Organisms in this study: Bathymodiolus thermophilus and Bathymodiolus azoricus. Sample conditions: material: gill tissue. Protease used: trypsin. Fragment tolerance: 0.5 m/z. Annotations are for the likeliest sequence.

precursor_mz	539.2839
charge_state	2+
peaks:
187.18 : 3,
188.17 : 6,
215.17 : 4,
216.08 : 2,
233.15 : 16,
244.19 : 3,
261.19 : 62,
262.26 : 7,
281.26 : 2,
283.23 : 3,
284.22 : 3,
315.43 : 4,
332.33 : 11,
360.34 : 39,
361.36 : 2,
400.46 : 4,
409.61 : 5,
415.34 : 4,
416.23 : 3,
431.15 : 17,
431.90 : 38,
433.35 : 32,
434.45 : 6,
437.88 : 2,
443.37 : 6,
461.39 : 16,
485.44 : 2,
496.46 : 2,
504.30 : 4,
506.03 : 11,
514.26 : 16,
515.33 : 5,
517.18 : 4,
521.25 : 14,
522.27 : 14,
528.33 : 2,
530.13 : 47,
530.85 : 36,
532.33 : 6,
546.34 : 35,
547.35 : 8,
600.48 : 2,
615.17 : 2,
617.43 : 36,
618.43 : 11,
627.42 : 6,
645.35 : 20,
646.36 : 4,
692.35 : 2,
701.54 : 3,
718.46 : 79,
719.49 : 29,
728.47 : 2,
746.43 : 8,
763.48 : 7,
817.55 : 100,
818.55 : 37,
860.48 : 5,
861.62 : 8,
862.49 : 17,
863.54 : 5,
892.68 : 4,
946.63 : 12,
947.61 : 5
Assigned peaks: {"433.35": "y4", "546.34": "y5", "617.43": "y6", "718.46": "y7", "817.55": "y8", "946.63": "y9", "261.19": "b2", "360.34": "b3", "461.39": "b4", "532.33": "b5", "645.35": "b6", "746.43": "b7", "860.48": "b8", "415.34": "y4-H2O", "528.33": "y5-H2O", "600.48": "y6-NH3", "701.54": "y7-NH3", "443.37": "b4-H2O", "514.26": "b5-H2O", "627.42": "b6-H2O", "728.47": "b7-H2O", "233.15": "a2", "504.30": "a5", "332.33": "y3 or a3", "530.13": "p-H2O²⁺", "361.36": "b3+i", "434.45": "y4+i", "515.33": "b5-H2O+i", "547.35": "y5+i", "618.43": "y6+i", "646.36": "b6+i", "719.49": "y7+i", "818.55": "y8+i", "947.61": "y9+i"}
Interpretation: MEVTAITNAK [99%]
Chemical formula: C45H80N12O16S | Calculated mass: 1076.5536 Da | Share of listed intensity explained: 74% | Cleavages seen: 8 of 9 | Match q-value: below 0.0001 | Residues the ladder does not order: A9-K10